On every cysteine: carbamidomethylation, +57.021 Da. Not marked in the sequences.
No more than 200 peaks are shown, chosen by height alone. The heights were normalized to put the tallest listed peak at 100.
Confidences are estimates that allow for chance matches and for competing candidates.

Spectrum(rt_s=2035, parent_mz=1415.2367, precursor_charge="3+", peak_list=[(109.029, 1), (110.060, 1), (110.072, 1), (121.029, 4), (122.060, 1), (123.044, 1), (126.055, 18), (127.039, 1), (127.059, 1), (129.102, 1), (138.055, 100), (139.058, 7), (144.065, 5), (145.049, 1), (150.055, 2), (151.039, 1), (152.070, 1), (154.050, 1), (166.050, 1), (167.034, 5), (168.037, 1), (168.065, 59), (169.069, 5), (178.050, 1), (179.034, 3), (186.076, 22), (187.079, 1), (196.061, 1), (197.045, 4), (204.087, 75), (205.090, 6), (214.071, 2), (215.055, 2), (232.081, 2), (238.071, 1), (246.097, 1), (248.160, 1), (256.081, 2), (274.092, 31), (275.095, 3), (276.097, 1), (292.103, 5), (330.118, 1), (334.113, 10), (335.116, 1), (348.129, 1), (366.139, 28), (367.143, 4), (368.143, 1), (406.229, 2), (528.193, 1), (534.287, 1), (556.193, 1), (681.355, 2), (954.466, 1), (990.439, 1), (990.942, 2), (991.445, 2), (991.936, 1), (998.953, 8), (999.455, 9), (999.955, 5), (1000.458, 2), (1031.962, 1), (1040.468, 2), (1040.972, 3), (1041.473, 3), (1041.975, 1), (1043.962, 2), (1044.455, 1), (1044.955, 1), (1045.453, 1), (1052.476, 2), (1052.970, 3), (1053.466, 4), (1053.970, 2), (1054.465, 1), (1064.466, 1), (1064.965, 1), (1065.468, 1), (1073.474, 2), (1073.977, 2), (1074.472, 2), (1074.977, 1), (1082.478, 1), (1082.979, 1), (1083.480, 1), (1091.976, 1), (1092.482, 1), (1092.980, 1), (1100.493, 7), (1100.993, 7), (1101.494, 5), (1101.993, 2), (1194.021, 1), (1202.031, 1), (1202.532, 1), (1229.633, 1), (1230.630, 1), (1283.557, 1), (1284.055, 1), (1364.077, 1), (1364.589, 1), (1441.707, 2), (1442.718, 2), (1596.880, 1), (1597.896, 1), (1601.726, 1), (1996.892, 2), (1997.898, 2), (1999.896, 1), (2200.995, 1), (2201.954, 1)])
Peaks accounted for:
| m/z | ion |
|---|---|
| 110.07 | imm H |
| 129.10 | y1-H2O |
| 138.06 | oxonium HexNAc fragment |
| 139.06 | oxonium HexNAc fragment isotope |
| 144.07 | oxonium HexNAc fragment |
| 168.07 | oxonium HexNAc-2H2O |
| 169.07 | oxonium HexNAc-2H2O isotope |
| 186.08 | oxonium HexNAc-H2O |
| 187.08 | oxonium HexNAc-H2O isotope |
| 204.09 | oxonium HexNAc |
| 205.09 | oxonium HexNAc isotope |
| 248.16 | y2 |
| 274.09 | oxonium NeuAc-H2O |
| 275.10 | oxonium NeuAc-H2O isotope |
| 276.10 | oxonium NeuAc-H2O 2nd isotope |
| 292.10 | oxonium NeuAc |
| 366.14 | oxonium HexHexNAc |
| 367.14 | oxonium HexHexNAc isotope |
| 368.14 | oxonium HexHexNAc 2nd isotope |
| 406.23 | y4 |
| 528.19 | oxonium Hex2HexNAc |
| 556.19 | b5 |
| 681.36 | y6 |
| 998.95 | Y0²⁺ |
| 999.46 | Y0²⁺ isotope |
| 999.96 | Y0²⁺ 2nd isotope |
| 1000.46 | Y0²⁺ 3rd isotope |
| 1100.49 | Y1²⁺ |
| 1100.99 | Y1²⁺ isotope |
| 1101.49 | Y1²⁺ 2nd isotope |
| 1101.99 | Y1²⁺ 3rd isotope |
| 1229.63 | y10 |
| 1230.63 | y10 isotope |
| 1441.71 | y12 |
| 1442.72 | y12 isotope |
| 1996.89 | Y0 |
| 1997.90 | Y0 isotope |
Likeliest peptide: N[Glycan:HexNAc5Hex4NeuAc2]GSHCPDKFCLFQSATK as its M+1 isotope (confidence 90%)
Modifications: an N-glycan of composition HexNAc5Hex4NeuAc2 on N1 | Matched intensity: 77% | Bonds covered: 5 of 16 | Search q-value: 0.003 | Stretches of unproven order: N1-C5, P6-D7, K8-L11, F12-Q13, S14-A15, T16-K17

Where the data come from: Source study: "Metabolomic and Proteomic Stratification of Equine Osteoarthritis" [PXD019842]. The sample material stems from Equus caballus. The sample: material: synovial fluid; extract: native (no depletion). Proteolysis: trypsin. MS used: Q Exactive.